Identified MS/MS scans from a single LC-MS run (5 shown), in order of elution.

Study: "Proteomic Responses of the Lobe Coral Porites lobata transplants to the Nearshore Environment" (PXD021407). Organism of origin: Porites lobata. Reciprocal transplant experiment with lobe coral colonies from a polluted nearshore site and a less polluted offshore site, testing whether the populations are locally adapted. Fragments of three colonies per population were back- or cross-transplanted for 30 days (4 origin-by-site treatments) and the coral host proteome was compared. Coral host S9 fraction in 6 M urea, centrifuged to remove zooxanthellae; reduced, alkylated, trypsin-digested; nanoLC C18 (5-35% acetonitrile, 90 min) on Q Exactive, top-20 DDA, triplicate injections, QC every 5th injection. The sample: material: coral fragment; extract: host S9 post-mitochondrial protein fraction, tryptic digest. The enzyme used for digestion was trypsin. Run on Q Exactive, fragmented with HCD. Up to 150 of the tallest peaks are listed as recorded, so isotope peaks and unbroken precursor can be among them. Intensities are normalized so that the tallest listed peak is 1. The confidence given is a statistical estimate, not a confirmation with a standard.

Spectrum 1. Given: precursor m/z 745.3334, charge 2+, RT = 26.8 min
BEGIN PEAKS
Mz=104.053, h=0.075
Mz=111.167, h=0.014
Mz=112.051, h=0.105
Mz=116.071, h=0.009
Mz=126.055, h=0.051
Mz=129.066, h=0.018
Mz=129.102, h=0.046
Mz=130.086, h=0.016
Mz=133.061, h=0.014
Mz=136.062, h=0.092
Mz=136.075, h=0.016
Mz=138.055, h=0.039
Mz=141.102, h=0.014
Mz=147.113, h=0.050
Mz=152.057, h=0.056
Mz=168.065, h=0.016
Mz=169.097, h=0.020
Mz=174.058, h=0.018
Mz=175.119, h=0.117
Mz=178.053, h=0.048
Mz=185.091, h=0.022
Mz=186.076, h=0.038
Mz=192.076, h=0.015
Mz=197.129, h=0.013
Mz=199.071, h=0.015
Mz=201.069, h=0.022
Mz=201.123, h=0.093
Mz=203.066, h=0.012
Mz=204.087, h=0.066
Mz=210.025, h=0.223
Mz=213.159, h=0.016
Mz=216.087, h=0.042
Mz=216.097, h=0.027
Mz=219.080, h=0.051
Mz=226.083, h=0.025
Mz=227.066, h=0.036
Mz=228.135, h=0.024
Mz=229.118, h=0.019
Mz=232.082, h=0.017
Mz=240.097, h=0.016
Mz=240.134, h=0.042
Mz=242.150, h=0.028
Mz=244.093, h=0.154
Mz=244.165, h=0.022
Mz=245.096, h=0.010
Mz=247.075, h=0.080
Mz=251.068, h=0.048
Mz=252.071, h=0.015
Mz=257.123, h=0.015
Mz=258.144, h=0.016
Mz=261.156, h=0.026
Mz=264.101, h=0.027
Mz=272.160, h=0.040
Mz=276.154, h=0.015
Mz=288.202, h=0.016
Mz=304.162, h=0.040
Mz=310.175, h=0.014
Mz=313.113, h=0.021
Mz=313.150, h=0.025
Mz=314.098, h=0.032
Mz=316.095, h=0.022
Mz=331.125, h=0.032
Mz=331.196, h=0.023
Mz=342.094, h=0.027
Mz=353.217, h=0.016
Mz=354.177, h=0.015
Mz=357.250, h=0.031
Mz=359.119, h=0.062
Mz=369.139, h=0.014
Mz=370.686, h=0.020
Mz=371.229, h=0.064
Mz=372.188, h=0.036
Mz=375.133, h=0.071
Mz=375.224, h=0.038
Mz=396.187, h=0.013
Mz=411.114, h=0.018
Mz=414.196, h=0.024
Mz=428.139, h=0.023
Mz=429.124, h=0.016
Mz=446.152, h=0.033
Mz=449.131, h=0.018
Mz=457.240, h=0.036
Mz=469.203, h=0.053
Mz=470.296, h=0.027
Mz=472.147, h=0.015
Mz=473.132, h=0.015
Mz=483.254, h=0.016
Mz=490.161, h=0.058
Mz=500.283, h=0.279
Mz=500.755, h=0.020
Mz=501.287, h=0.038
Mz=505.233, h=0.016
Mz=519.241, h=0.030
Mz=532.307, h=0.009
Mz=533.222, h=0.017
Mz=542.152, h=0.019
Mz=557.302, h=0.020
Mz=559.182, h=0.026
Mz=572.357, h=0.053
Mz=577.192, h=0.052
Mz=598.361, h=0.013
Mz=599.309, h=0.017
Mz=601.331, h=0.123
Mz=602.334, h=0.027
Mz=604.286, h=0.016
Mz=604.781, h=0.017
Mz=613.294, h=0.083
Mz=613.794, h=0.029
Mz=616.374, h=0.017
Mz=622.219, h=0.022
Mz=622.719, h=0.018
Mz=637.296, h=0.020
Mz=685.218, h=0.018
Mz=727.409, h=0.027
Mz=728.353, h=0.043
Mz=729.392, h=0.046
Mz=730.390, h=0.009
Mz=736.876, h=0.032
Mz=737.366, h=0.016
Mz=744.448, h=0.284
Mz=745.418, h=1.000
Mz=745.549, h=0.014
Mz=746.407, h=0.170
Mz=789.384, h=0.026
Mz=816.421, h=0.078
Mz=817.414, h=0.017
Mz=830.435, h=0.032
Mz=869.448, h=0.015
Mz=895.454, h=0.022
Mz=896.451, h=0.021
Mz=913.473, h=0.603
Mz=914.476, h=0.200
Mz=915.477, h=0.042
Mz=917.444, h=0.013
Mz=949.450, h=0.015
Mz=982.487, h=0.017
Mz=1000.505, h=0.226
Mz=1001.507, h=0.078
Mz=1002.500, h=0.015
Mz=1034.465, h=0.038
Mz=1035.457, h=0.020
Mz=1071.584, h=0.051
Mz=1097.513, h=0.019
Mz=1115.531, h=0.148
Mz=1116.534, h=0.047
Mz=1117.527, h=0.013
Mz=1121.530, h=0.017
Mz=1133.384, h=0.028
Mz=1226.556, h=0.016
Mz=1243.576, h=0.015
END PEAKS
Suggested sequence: MDQDSPSQTPVER (confidence 99%)
PTMs: none; Precursor mass error: +0.5 ppm; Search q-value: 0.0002; Species: Porites lobata
Peak annotations: 104.05: immonium M; 175.12: y1; 185.09: int. SP; 197.13: int. PV; 201.12: int. VE-CO; 203.07: int. DS; 216.10: int. SQ; 219.08: a2; 229.12: int. VE; 244.09: int. DQ; 245.10: int. DQ iso1; 247.08: b2; 304.16: y2; 313.11: int. QDS-H2O; 313.15: int. PSQ; 331.13: int. QDS; 359.12: int. DQD; 375.13: b3; 414.20: int. PSQT; 446.15: int. DQDS; 457.24: y8^2+; 472.15: b4-H2O; 473.13: b4-NH3; 483.25: y4-NH3; 490.16: b4; 500.28: y4; 500.76: y9^2+; 501.29: y4 iso1; 559.18: b5-H2O; 577.19: b5; 601.33: y5; 602.33: y5 iso1; 613.29: y11-H2O^2+; 613.79: y11-H2O^2+ iso1; 729.39: y6; 730.39: y6 iso1; 816.42: y7; 913.47: y8; 914.48: y8 iso1; 915.48: y8 iso2; 982.49: y9-H2O; 1000.51: y9; 1001.51: y9 iso1; 1097.51: y10-H2O; 1115.53: y10; 1116.53: y10 iso1; 1226.56: y11-NH3

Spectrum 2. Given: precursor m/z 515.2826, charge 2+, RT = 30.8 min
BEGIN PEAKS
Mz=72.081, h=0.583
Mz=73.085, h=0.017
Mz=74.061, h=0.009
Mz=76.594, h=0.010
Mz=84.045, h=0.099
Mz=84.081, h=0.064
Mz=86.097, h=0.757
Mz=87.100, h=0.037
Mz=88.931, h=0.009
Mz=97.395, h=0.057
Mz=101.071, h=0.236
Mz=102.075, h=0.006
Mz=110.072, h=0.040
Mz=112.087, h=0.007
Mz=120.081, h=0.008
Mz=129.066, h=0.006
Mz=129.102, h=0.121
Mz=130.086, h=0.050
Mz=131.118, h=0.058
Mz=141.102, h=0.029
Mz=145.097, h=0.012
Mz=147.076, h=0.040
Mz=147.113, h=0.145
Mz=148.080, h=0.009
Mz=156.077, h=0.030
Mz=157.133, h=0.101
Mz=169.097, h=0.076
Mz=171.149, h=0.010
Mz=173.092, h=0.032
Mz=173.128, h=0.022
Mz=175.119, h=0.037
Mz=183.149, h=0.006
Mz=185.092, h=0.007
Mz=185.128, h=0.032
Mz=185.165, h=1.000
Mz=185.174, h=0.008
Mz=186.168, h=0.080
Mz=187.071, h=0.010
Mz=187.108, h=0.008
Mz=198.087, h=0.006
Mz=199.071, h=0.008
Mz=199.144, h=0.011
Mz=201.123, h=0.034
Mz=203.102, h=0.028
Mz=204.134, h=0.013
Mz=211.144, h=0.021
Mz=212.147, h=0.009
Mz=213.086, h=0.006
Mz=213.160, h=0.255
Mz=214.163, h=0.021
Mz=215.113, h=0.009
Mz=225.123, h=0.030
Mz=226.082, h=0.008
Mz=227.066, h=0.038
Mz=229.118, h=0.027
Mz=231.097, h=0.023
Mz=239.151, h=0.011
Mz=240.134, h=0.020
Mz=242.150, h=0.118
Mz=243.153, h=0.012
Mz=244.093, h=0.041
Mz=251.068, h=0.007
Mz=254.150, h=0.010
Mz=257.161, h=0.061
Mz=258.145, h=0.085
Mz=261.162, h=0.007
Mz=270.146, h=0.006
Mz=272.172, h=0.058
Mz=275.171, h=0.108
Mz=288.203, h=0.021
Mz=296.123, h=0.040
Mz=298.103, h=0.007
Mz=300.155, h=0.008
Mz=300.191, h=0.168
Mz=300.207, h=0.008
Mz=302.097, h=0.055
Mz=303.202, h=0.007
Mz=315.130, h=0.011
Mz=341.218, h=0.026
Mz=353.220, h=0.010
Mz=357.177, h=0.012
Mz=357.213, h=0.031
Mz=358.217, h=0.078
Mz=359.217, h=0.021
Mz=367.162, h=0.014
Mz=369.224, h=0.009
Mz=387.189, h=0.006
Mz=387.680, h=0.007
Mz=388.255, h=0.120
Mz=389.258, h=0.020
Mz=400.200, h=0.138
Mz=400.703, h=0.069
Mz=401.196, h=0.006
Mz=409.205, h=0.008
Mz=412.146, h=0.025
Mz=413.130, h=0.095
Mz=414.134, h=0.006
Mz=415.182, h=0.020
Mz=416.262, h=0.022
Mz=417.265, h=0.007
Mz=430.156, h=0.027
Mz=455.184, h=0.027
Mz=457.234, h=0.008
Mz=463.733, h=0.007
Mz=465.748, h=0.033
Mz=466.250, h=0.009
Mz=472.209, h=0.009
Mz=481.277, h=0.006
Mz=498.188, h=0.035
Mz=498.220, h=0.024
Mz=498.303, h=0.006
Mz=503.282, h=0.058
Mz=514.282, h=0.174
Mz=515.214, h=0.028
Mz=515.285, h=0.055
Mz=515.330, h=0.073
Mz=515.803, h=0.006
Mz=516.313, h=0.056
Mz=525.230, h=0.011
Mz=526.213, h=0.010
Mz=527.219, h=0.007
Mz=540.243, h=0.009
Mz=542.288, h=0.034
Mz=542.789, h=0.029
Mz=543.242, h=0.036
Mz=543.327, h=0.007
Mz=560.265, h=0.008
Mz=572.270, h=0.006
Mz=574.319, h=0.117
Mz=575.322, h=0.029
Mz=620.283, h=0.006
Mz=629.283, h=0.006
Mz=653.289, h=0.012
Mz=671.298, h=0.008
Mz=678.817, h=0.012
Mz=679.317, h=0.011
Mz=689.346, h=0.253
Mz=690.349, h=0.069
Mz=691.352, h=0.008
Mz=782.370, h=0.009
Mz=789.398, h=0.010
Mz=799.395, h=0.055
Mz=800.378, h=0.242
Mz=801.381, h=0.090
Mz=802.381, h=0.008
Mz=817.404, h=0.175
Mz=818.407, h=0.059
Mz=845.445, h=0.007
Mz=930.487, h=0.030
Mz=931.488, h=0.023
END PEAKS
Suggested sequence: VLQDADLQK (confidence 99%)
PTMs: none; Precursor mass error: +0.4 ppm; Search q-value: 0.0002; Species: Porites lobata
Peak annotations: 72.08: immonium V; 73.09: immonium V iso1; 84.05: immonium Q-NH3; 84.08: immonium K-NH3; 86.10: immonium L/I; 87.10: immonium L/I iso1; 101.07: immonium Q; 102.08: immonium Q iso1; 129.10: y1-H2O; 130.09: y1-NH3; 147.11: y1; 185.17: a2; 186.17: a2 iso1; 187.07: int. DA; 201.12: int. DL-CO; 213.16: b2; 214.16: b2 iso1; 229.12: int. DL; 242.15: int. LQ; 243.15: int. LQ iso1; 244.09: int. QD; 257.16: y2-H2O; 258.15: y2-NH3; 275.17: y2; 300.16: int. ADL; 302.10: int. DAD; 315.13: int. QDA; 341.22: b3; 357.18: int. LQD; 388.26: y3; 389.26: y3 iso1; 400.20: y7-H2O^2+; 400.70: y7-H2O^2+ iso1; 409.21: y7^2+; 415.18: int. DADL; 430.16: int. QDAD; 457.23: y8-NH3^2+; 465.75: y8^2+; 466.25: y8^2+ iso1; 503.28: y4; 515.29: parent^2+; 574.32: y5; 575.32: y5 iso1; 689.35: y6; 690.35: y6 iso1; 691.35: y6 iso2; 799.40: y7-H2O; 800.38: y7-NH3; 801.38: y7-NH3 iso1; 802.38: y7-NH3 iso2; 817.40: y7; 818.41: y7 iso1; 930.49: y8; 931.49: y8 iso1

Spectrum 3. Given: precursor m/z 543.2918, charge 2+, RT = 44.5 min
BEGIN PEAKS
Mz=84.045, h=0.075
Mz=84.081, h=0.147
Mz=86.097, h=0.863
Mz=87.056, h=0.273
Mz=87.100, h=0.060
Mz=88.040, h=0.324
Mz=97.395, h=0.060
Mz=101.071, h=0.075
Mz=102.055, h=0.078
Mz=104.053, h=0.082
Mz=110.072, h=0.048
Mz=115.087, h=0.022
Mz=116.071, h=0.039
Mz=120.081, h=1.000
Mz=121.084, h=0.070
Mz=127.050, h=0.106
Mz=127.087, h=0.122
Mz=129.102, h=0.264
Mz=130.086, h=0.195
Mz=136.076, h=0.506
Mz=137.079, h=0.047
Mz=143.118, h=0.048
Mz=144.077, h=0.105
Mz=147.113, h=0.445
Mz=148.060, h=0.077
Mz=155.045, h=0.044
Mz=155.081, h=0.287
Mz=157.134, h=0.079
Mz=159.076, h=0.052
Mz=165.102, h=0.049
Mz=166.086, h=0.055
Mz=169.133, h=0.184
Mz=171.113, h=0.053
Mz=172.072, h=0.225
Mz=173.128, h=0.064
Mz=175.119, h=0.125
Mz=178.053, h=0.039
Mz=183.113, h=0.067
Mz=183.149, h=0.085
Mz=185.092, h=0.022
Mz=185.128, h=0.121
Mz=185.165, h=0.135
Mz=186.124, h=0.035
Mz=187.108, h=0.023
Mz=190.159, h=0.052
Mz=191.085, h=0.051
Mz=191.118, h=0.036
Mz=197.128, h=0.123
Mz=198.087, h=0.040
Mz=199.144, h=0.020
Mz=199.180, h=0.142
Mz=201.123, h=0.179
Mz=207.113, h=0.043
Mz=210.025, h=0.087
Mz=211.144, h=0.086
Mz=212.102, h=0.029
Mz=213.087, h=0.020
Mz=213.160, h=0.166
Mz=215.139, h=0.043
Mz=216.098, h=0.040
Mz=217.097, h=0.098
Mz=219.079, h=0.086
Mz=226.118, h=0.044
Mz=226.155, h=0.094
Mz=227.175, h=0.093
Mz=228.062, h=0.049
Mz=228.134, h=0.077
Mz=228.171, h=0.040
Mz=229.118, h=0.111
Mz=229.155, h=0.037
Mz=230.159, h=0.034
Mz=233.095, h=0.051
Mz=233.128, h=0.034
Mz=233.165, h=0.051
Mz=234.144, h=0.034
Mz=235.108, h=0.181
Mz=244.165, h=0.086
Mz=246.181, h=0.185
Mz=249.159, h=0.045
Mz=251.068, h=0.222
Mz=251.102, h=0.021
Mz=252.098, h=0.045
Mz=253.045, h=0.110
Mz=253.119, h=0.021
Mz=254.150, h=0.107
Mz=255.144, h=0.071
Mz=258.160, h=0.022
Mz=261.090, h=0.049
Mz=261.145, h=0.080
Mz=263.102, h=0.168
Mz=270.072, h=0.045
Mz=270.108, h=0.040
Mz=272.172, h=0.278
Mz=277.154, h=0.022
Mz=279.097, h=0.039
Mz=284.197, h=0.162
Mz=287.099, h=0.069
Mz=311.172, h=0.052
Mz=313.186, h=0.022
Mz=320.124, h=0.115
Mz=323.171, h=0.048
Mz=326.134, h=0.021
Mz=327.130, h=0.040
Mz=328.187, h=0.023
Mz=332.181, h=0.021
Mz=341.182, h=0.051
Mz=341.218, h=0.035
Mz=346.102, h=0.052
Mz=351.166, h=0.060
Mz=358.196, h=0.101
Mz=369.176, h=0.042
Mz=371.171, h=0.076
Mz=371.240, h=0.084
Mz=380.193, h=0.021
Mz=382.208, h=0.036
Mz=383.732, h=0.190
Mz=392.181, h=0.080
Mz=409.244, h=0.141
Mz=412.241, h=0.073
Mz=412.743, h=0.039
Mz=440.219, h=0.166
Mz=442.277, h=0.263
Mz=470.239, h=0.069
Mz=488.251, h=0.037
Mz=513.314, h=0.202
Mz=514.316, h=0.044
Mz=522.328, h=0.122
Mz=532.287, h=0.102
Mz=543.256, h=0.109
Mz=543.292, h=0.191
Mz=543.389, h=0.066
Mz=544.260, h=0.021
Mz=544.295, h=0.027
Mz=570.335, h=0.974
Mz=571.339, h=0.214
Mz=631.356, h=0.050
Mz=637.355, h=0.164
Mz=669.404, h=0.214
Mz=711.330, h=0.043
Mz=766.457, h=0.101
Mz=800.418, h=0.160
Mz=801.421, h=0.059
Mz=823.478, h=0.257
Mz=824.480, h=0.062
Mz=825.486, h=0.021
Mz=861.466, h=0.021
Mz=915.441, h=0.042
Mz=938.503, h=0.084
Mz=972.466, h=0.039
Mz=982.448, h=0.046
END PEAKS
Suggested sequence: FDGPVGAAVPR (confidence 99%)
PTMs: none; Precursor mass error: +2.3 ppm; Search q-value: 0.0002; Species: Porites lobata
Peak annotations: 88.04: immonium D; 120.08: immonium F; 121.08: immonium F iso1; 175.12: y1; 228.13: int. VGA; 235.11: a2; 254.15: int. GPV; 255.14: y2-NH3; 263.10: b2; 270.11: int. DGP; 272.17: y2; 311.17: int. GPVG; 320.12: b3; 369.18: int. DGPV; 371.24: y3; 383.73: y8^2+; 412.24: y9^2+; 412.74: y9^2+ iso1; 442.28: y4; 513.31: y5; 514.32: y5 iso1; 543.29: parent^2+; 570.34: y6; 571.34: y6 iso1; 669.40: y7; 766.46: y8; 823.48: y9; 824.48: y9 iso1; 825.49: y9 iso2; 938.50: y10

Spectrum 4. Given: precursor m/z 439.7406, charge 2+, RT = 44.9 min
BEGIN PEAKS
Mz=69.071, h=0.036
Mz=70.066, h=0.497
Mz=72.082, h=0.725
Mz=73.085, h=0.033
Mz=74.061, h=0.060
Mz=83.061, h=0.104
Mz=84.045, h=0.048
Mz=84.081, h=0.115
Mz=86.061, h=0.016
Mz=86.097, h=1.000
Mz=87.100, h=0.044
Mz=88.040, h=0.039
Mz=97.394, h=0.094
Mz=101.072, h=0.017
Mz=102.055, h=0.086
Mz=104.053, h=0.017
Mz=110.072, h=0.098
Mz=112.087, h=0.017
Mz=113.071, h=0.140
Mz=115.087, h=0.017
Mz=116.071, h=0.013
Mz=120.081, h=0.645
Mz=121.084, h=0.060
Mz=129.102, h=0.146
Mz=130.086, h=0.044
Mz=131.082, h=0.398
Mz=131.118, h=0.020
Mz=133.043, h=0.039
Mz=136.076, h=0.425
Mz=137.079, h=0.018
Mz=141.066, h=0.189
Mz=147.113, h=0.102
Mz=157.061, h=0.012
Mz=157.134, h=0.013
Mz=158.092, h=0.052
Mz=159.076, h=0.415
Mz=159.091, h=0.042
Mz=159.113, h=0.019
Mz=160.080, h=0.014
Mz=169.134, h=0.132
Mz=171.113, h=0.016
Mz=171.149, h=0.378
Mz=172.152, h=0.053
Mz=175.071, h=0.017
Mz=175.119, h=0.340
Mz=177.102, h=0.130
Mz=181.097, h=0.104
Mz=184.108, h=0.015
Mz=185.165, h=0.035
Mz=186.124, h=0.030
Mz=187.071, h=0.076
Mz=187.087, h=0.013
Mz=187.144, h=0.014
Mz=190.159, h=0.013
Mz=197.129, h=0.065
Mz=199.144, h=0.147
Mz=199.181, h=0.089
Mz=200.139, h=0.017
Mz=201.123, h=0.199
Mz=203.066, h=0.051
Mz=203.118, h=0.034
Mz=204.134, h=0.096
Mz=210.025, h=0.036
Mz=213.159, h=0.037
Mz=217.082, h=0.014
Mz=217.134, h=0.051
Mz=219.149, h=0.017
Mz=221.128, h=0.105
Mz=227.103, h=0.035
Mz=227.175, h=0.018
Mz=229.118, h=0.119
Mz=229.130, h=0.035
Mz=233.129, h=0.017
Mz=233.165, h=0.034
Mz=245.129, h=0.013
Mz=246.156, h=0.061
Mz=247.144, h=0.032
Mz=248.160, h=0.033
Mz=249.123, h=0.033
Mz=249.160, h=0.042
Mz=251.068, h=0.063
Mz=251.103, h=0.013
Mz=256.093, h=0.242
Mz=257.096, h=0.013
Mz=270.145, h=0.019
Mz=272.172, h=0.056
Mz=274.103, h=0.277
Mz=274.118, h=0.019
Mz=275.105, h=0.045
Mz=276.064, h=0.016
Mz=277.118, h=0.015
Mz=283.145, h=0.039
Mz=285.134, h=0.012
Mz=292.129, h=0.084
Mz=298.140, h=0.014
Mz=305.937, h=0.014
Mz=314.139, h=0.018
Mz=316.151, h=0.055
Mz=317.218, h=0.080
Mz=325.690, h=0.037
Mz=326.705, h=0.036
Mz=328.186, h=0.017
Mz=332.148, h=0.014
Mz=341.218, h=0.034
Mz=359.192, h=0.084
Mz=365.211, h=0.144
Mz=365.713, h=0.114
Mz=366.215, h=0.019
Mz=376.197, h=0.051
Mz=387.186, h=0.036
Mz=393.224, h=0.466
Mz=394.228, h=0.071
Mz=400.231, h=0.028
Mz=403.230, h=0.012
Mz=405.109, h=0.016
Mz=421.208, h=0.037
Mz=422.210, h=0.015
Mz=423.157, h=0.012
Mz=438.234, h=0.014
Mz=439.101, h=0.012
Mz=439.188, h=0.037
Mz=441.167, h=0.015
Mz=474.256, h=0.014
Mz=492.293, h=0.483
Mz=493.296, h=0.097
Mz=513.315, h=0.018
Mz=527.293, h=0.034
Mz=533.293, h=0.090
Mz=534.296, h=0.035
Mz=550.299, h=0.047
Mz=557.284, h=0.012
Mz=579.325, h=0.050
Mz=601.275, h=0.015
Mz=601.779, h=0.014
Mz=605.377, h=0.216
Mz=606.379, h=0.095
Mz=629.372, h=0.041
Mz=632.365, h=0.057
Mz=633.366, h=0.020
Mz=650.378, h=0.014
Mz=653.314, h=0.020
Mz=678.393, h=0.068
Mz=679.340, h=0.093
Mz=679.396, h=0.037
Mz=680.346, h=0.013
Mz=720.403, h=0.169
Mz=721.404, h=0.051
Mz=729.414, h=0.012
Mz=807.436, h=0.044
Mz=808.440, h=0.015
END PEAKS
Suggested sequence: ASDLVFAR (confidence 99%)
PTMs: none; Precursor mass error: +1.0 ppm; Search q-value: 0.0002; Species: Porites lobata
Peak annotations: 72.08: immonium V; 73.09: immonium V iso1; 86.10: immonium L/I; 87.10: immonium L/I iso1; 88.04: immonium D; 112.09: immonium R-NH3; 120.08: immonium F; 121.08: immonium F iso1; 131.08: a2; 141.07: b2-H2O; 158.09: y1-NH3; 159.08: b2; 160.08: b2 iso1; 175.07: int. SD-CO; 175.12: y1; 185.17: int. LV-CO; 201.12: int. DL-CO; 203.07: int. SD; 213.16: int. LV; 219.15: int. VF-CO; 229.12: int. DL; 229.13: y2-NH3; 246.16: y2; 247.14: int. VF; 256.09: b3-H2O; 257.10: b3-H2O iso1; 274.10: b3; 275.11: b3 iso1; 298.14: int. SDL-H2O; 316.15: int. SDL; 328.19: int. DLV; 359.19: a4; 376.20: y3-NH3; 387.19: b4; 393.22: y3; 394.23: y3 iso1; 492.29: y4; 493.30: y4 iso1; 605.38: y5; 606.38: y5 iso1; 720.40: y6; 721.40: y6 iso1; 807.44: y7; 808.44: y7 iso1

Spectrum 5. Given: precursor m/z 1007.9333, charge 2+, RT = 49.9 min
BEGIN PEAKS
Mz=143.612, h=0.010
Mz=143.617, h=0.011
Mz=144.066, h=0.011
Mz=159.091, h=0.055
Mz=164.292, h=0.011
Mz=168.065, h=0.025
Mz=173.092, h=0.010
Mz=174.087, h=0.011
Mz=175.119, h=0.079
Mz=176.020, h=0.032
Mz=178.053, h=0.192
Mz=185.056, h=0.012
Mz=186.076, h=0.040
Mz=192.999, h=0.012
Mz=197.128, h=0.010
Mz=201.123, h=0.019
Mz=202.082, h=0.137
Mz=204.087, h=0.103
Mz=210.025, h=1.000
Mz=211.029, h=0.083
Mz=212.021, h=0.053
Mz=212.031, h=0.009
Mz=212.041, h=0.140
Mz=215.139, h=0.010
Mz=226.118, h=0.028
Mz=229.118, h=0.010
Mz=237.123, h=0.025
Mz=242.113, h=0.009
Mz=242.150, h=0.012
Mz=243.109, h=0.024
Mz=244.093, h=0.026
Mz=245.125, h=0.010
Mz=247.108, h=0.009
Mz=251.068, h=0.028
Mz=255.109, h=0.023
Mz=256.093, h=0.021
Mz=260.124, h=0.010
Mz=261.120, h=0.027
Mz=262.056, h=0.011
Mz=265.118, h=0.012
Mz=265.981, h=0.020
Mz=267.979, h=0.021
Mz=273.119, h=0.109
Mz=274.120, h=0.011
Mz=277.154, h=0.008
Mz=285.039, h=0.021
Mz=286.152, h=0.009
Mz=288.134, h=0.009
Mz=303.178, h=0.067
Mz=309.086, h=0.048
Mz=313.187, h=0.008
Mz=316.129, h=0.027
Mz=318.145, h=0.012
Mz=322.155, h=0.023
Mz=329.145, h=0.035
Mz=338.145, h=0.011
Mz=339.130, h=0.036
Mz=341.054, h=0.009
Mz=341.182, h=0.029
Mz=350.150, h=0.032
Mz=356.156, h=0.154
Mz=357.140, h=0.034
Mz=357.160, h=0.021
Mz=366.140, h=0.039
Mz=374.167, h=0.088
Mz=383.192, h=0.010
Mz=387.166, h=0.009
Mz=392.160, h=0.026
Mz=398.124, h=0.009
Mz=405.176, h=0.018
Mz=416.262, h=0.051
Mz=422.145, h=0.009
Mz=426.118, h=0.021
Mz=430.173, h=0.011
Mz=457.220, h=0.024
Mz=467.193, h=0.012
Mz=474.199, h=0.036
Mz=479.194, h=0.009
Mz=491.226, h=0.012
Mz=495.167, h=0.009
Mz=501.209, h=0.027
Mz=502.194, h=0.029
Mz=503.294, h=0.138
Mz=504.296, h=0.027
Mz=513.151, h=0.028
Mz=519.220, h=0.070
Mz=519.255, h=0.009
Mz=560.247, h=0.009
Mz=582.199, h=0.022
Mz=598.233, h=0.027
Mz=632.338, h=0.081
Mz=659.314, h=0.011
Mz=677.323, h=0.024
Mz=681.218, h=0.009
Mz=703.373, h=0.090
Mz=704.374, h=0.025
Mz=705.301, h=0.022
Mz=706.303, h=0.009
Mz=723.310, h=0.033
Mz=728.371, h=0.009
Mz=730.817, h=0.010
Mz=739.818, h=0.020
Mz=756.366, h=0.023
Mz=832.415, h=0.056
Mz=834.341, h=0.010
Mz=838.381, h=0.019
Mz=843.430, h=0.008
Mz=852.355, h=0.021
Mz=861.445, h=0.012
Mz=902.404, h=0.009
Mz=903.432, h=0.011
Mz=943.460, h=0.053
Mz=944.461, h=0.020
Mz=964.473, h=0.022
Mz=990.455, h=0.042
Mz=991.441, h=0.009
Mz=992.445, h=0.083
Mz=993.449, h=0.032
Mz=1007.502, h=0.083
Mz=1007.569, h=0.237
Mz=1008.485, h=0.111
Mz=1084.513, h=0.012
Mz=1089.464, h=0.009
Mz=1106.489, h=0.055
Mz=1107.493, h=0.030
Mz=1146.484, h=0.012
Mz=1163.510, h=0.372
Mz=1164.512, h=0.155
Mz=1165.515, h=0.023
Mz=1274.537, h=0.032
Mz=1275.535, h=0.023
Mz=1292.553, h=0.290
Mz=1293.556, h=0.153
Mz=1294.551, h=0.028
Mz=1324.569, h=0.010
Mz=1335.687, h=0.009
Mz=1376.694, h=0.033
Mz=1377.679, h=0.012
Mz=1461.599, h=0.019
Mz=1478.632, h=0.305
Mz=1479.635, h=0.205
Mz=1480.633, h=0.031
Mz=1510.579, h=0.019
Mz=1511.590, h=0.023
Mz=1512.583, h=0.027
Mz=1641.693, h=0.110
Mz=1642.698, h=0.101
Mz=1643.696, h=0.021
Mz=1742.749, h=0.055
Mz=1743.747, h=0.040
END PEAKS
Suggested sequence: NSATYWEGNC[Carbamidomethyl]EAESLQR (confidence 99%)
PTMs: carbamidomethylation on C10; Precursor mass error: +1.7 ppm; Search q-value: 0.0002; Species: Porites lobata
Peak annotations: 159.09: immonium W; 173.09: int. AT; 174.09: a2; 175.12: y1; 185.06: b2-NH3; 201.12: int. SL; 202.08: b2; 237.12: int. TY-CO; 242.11: int. SAT-H2O; 242.15: int. LQ; 245.13: a3; 247.11: int. TY-H2O; 255.11: b3-H2O; 256.09: b3-NH3; 260.12: int. SAT; 265.12: int. TY; 273.12: b3; 274.12: b3 iso1; 286.15: y2-NH3; 288.13: int. WE-CO; 303.18: y2; 316.13: int. WE; 322.16: int. YW-CO; 350.15: int. YW; 356.16: b4-H2O; 357.14: b4-NH3; 357.16: b4-H2O iso1; 374.17: b4; 416.26: y3; 479.19: int. YWE; 503.29: y4; 504.30: y4 iso1; 519.22: b5-H2O; 632.34: y5; 703.37: y6; 704.37: y6 iso1; 705.30: b6-H2O; 706.30: b6-H2O iso1; 723.31: b6; 730.82: y12-H2O^2+; 739.82: y12^2+; 832.42: y7; 834.34: b7-H2O; 852.36: b7; 992.45: y8; 993.45: y8 iso1; 1089.46: y9-NH3; 1106.49: y9; 1107.49: y9 iso1; 1146.48: y10-NH3; 1163.51: y10; 1164.51: y10 iso1; 1165.52: y10 iso2; 1274.54: y11-H2O; 1275.54: y11-H2O iso1; 1292.55: y11; 1293.56: y11 iso1; 1294.55: y11 iso2; 1461.60: y12-NH3; 1478.63: y12; 1479.64: y12 iso1; 1480.63: y12 iso2; 1512.58: b13; 1641.69: y13; 1642.70: y13 iso1; 1643.70: y13 iso2; 1742.75: y14; 1743.75: y14 iso1